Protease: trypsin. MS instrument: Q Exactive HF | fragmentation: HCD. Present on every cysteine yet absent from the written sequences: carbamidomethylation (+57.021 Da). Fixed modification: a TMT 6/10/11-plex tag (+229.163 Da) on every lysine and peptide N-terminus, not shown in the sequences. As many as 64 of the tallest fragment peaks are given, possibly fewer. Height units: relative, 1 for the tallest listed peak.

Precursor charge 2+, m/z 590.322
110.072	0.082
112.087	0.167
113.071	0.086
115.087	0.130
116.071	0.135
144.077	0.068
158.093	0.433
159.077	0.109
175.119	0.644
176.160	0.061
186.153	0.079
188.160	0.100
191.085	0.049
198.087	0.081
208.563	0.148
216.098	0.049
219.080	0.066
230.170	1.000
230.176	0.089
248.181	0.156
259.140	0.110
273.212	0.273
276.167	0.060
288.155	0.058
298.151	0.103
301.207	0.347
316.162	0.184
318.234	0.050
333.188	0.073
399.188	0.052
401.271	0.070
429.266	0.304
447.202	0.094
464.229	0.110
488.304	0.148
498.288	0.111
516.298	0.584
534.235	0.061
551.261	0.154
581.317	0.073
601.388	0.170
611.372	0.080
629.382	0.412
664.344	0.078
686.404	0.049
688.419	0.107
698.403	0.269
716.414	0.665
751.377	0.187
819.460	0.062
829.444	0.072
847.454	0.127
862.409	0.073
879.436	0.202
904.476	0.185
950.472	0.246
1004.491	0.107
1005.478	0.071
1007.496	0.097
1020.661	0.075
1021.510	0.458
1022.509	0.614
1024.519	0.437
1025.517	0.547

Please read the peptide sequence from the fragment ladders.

Precursor m/z 590.322 at 2+ works out to 1178.629 Da neutral mass.

With water plus a proton (19.018) as the starting point, the y ladder from the C-terminus reads:
y1 175.119: +156.101 = R
y2 276.167: +101.048 = T
y3 333.188: +57.021 = G
y4 464.229: +131.041 = M
y5 551.261: +87.032 = S
y6 664.344: +113.083 = L/I
y7 751.377: +87.033 = S
y8 879.436: +128.059 = Q
Difference between MH+ and the last y ion: 300.20 = A with the terminal +229.16

b series | from N-terminus | start H+ (1.007):
b1 301.207: +300.200 = A with the terminal +229.16
b2 429.266: +128.059 = Q
b3 516.298: +87.032 = S
b4 629.382: +113.084 = L/I
b5 716.414: +87.032 = S
b6 847.454: +131.040 = M
b7 904.476: +57.022 = G
Taking water and the last b ion from MH+ leaves 257.15 = a gap that could be R + T

Peptide: AQSLSMGTR | calculated mass: 1178.628 Da. These steps cannot tell L from I.

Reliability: almost certain
Annotated peaks: 175.12 -> y1+, 276.17 -> y2+, 333.19 -> y3+, 464.23 -> y4+, 551.26 -> y5+, 664.34 -> y6+, 751.38 -> y7+, 879.44 -> y8+, 301.21 -> b1+, 429.27 -> b2+, 516.30 -> b3+, 629.38 -> b4+, 716.41 -> b5+, 847.45 -> b6+, 904.48 -> b7+, 158.09 -> y1-NH3+, 259.14 -> y2-NH3+, 316.16 -> y3-NH3+, 447.20 -> y4-NH3+, 534.24 -> y5-NH3+, 862.41 -> y8-NH3+, 498.29 -> b3-H2O+, 611.37 -> b4-H2O+, 698.40 -> b5-H2O+, 829.44 -> b6-H2O+, 273.21 -> a1+, 401.27 -> a2+, 488.30 -> a3+, 601.39 -> a4+, 688.42 -> a5+, 819.46 -> a6+, 581.32 -> precursor-H2O++, 159.08 -> int GT, 191.09 -> int SM-CO, 198.09 -> int QS-H2O, 216.10 -> int QS, 219.08 -> int SM, 288.16 -> int SLS, 112.09 -> imm. R-NH3, 230.17 -> tag ion